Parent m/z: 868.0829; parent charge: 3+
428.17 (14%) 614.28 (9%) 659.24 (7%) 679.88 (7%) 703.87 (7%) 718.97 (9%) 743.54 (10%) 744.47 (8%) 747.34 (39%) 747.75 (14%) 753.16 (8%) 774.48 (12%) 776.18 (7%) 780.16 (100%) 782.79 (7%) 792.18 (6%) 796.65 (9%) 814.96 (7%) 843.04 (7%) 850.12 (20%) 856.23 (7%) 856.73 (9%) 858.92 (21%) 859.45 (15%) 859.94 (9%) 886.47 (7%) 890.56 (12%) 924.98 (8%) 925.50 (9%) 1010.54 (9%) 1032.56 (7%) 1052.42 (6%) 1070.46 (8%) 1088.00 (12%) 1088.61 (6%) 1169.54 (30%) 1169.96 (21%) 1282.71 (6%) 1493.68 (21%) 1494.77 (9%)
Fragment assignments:
ion	m/z
y4	428.17
y6	614.28
y7	743.54
y8	890.56
y16²⁺	886.47
y20³⁺	747.75
y21²⁺	1169.54
y21³⁺	780.16
b14²⁺	792.18
b15²⁺	856.73
b19²⁺	1088.00
Candidate sequences:
1. TYPQGFHPPDEVTNEFESVPLAK (90%)
Chemical formula: C119H172N28O38 | Calculated mass: 2601.2387 Da | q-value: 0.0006 | Observed mass: 2601.227 Da

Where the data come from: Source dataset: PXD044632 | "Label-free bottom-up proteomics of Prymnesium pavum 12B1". The origin of the sample is Prymnesium parvum. Sample details: strain: 12B1; material: lyophilized cell pellet; extract: tryptic peptides (urea/SDS lysate). Proteolysis was carried out with trypsin. These are CID spectra acquired on Orbitrap Fusion. Fragment masses are of low resolution, good to about 0.5 m/z.